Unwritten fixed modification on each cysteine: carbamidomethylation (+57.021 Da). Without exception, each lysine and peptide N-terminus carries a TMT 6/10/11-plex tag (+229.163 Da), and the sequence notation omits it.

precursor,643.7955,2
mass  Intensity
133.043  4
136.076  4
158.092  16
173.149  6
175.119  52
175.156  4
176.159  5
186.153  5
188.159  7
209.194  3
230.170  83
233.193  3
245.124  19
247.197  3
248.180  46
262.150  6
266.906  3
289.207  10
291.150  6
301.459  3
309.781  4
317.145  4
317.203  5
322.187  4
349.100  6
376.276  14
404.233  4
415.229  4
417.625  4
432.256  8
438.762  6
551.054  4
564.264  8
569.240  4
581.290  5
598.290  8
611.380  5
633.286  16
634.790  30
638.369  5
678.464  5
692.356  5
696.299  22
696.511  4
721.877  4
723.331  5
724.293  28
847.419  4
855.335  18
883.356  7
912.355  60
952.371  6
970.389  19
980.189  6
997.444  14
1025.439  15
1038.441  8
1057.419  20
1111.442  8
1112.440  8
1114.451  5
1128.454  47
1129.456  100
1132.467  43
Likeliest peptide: SSCCMGLSR, 99%
PTMs: only the fixed ones
Chemical formula: C46[13C]4H88N15[15N]O17S3
Explained intensity: 50%
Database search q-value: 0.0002
Protein match: Unconventional myosin-XVIIIa (MYO18A, Q92614)
Residues: 1161-1169
Species: Homo sapiens
Neutral mass: 1285.576 Da
Order not fixed by the main ion series: none
Annotation:
m/z 230.170: cleaved tag
m/z 912.355: b6
m/z 175.119: y1
m/z 634.790: precursor-H2O²⁺
m/z 724.293: b4
m/z 696.299: a4
m/z 970.389: y8
m/z 245.124: y2-NH3
m/z 855.335: b5
m/z 158.092: y1-NH3
m/z 1025.439: b7
m/z 997.444: a7
m/z 289.207: a1
m/z 564.264: b3
m/z 432.256: y4
m/z 883.356: y7
m/z 952.371: y8-H2O
m/z 262.150: y2
m/z 349.100: internal CMG
m/z 317.203: b1
m/z 723.331: y6
m/z 404.233: b2
m/z 133.043: imm C(cam)
m/z 415.229: y4-NH3

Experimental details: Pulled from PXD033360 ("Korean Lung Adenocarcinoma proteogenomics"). Species: Homo sapiens. Proteins were proteolysed with trypsin. Acquisition details: instrument Q Exactive, fragmentation HCD.